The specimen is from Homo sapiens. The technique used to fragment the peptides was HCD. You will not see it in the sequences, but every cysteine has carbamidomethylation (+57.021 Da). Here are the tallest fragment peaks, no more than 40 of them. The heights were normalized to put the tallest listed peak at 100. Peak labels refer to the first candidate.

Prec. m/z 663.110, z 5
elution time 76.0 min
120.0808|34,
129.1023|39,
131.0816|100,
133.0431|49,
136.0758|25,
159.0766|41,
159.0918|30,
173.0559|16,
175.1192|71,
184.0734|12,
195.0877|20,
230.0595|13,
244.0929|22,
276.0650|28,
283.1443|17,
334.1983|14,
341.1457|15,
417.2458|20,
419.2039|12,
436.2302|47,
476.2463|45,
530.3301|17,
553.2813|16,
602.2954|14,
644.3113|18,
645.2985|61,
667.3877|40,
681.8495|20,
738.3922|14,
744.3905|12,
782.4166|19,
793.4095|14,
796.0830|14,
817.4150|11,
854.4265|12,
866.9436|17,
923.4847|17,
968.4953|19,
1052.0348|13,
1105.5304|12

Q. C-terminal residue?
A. That is arginine (R).

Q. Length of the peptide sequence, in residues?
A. Residue count: 27.

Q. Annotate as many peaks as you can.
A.
175.1192 → y(1)
417.2458 → y(3)
530.3301 → y(4)
667.3877 → y(5)
334.1983 → y(5)^2
782.4166 → y(6)
968.4953 → y(7)
553.2813 → y(8)^2
681.8495 → y(10)^2
738.3922 → y(11)^2
866.9436 → y(13)^2
923.4847 → y(14)^2
1052.0348 → y(16)^2
744.3905 → y(17)^3
793.4095 → y(18)^3
159.0766 → b(2)
131.0816 → a(2)
173.0559 → internal DG
244.0929 → internal NE
276.0650 → internal CD
133.0431 → immonium C(cam)
159.0918 → immonium W

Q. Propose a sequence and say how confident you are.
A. SACDGNEEAM(ox)KEQLEQLKEHWDHLLER (0.99)

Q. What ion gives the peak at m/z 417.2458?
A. mz=417.2458; ion=y(3); description=the last 3 residues (LER), charge 1+